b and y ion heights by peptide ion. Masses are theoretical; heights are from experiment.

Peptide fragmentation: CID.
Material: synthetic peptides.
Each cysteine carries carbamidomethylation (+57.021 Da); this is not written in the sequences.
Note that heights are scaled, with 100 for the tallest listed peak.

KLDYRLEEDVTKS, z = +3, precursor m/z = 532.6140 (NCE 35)
217.634 1 (y4^2)
234.145 4 (y2)
242.186 2 (b2)
260.642 1 (b4^2)
335.193 4 (y3)
357.213 27 (b3)
395.235 1 (b6^2)
404.190 1 (y7^2)
434.261 12 (y4)
459.756 6 (b7^2)
460.732 2 (y8^2)
520.277 4 (b4)
524.277 7 (b8^2)
538.783 2 (y9^2)
549.288 3 (y5)
581.791 29 (b9^2)
620.314 100 (y10^2)
631.325 35 (b10^2)
676.378 1 (b5)
677.828 58 (y11^2)
678.330 58 (y6)
681.849 99 (b11^2)
734.370 100 (y12^2)
745.896 24 (b12^2)
789.462 1 (b6)
807.373 2 (y7)
918.504 1 (b7)
920.457 1 (y8)
1047.547 1 (b8)
1076.558 1 (y9)
1162.574 1 (b9)
1261.642 1 (b10)
1362.690 1 (b11)

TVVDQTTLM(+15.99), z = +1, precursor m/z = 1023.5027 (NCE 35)
300.192 1 (b3)
380.185 4 (y3)
415.219 3 (b4)
481.233 18 (y4)
543.277 11 (b5)
609.291 20 (y5)
644.325 25 (b6)
724.318 30 (y6)
745.373 21 (b7)
823.387 51 (y7)
858.457 100 (b8)
922.455 1 (y8)

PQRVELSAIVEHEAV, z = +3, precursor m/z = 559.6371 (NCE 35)
189.123 1 (y2)
226.119 1 (b2)
228.116 1 (y4^2)
241.148 1 (b4^2)
292.637 1 (y5^2)
305.669 5 (b5^2)
318.166 1 (y3)
342.172 3 (y6^2)
362.211 7 (b6^2)
382.220 2 (b3)
398.714 4 (y7^2)
405.727 5 (b7^2)
434.232 1 (y8^2)
441.246 26 (b8^2)
455.225 4 (y4)
477.748 2 (y9^2)
481.288 2 (b4)
497.788 24 (b9^2)
534.290 1 (y10^2)
547.322 8 (b10^2)
584.267 10 (y5)
610.331 4 (b5)
611.843 4 (b11^2)
648.346 1 (y12^2)
680.373 9 (b12^2)
683.336 27 (y6)
723.415 6 (b6)
726.396 1 (y13^2)
744.894 23 (b13^2)
780.412 100 (b14^2)
790.426 2 (y14^2)
796.420 12 (y7)
810.447 3 (b7)
867.457 5 (y8)
881.484 14 (b8)
954.489 2 (y9)
994.568 3 (b9)
1067.573 1 (y10)
1093.636 1 (b10)
1196.616 1 (y11)
1222.679 1 (b11)